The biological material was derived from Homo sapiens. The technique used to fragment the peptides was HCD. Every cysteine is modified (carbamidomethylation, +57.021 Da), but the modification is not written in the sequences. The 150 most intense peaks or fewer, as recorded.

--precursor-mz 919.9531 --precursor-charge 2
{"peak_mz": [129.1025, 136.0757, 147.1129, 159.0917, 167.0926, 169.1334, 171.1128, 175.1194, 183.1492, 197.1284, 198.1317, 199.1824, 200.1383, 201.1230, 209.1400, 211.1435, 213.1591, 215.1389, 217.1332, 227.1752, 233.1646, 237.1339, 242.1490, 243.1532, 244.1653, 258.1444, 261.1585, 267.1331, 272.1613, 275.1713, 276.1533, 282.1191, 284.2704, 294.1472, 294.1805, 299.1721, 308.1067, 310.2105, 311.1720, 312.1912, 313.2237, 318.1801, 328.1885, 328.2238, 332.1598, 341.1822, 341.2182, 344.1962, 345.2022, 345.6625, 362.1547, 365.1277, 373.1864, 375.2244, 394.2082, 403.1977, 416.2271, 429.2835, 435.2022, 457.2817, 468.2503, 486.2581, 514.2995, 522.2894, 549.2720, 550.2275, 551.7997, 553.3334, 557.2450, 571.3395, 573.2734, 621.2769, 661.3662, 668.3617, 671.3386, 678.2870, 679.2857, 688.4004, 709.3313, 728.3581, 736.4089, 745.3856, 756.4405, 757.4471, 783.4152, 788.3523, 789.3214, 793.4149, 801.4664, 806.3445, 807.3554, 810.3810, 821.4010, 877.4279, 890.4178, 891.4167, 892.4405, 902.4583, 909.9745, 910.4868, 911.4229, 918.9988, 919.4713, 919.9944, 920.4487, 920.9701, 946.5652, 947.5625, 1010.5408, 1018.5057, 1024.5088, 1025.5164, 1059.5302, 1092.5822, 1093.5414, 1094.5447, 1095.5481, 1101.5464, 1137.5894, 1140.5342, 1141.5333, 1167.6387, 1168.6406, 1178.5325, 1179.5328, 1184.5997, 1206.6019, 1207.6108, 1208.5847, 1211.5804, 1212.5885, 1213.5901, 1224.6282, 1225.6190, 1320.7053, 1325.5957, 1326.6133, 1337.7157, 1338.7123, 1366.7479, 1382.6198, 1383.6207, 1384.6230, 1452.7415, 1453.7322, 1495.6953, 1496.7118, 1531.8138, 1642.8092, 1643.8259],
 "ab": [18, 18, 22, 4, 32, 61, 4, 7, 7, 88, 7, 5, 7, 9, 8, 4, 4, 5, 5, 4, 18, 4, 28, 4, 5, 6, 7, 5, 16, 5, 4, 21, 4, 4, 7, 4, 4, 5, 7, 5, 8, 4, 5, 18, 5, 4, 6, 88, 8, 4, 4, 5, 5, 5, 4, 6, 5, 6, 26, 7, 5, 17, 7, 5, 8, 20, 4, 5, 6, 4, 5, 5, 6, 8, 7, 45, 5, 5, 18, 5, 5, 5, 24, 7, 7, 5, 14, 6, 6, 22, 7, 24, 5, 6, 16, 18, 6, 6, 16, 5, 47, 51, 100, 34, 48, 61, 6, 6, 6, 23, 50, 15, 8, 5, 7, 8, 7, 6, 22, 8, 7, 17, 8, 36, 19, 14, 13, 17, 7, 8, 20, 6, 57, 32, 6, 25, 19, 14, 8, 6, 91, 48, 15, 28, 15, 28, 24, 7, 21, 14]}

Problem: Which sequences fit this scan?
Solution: PVFIGFCVLQGADCGAK
How sure: 0.99

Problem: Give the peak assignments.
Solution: y1+ (147.1129); y3+ (275.1713); y4+ (435.2022); y5+ (550.2275); y7+ (678.2870); y8+ (806.3445); y10+ (1018.5057); y11+ (1178.5325); y12+ (1325.5957); y13+ (1382.6198); y14+ (1495.6953); b2+ (197.1284); b3+ (344.1962); b4+ (457.2817); b5+ (514.2995); b6+ (661.3662); b7+ (821.4010); y1-H2O+ (129.1025); y2-H2O+ (200.1383); y2-NH3+ (201.1230); y3-NH3+ (258.1444); y8-NH3+ (789.3214); b8-H2O+ (902.4583); a2+ (169.1334); a4+ (429.2835); internal IG (171.1128); internal VL (213.1591); internal FI-CO (233.1646); internal LQ (242.1490); internal FI (261.1585); internal LQG (299.1721); internal FC (308.1067); internal FIG (318.1801); internal VLQ (341.2182); internal GFC (365.1277); b2+ isotope (198.1317); internal LQ isotope (243.1532); b3+ isotope (345.2022); y7+ isotope (679.2857); y11+ isotope (1179.5328); y13+ isotope (1383.6207); y13+ 2nd isotope (1384.6230)

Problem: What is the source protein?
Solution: UDP-N-acetylhexosamine pyrophosphorylase-like protein 1 (UAP1L1, Q3KQV9), residues 265 to 281.